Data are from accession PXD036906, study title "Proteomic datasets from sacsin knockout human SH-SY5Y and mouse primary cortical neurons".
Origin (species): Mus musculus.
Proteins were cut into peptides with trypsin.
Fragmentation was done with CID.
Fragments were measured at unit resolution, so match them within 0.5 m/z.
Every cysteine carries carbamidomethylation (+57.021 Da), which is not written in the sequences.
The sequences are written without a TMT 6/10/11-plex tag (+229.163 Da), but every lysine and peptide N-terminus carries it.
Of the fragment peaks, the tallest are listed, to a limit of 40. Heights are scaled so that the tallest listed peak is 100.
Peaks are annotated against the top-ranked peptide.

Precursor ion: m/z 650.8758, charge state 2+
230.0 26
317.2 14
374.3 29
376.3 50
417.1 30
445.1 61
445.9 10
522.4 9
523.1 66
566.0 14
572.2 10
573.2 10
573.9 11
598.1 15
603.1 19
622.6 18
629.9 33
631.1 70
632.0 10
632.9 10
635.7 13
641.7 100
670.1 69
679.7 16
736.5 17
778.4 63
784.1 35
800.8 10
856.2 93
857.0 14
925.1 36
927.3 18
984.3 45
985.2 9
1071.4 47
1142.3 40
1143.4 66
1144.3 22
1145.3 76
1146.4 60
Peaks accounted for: b1 317.2 | y1 376.3 | a3 417.1 | b3 445.1 | b3 iso1 445.9 | y2 523.1 | a4 603.1 | b4 631.1 | b4 iso1 632.0 | precursor-H2O(2+) 641.7 | y3 670.1 | b5 778.4 | y4 856.2 | y4 iso1 857.0 | b6 925.1 | y5 927.3 | y6 984.3 | y6 iso1 985.2
Sequences that fit:
1. SGAWFFK [99%]
Modifications: only the fixed ones
Theoretical neutral mass: 1299.7381 Da
Mass error: -0.8 ppm
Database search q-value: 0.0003
Stretches of unproven order: none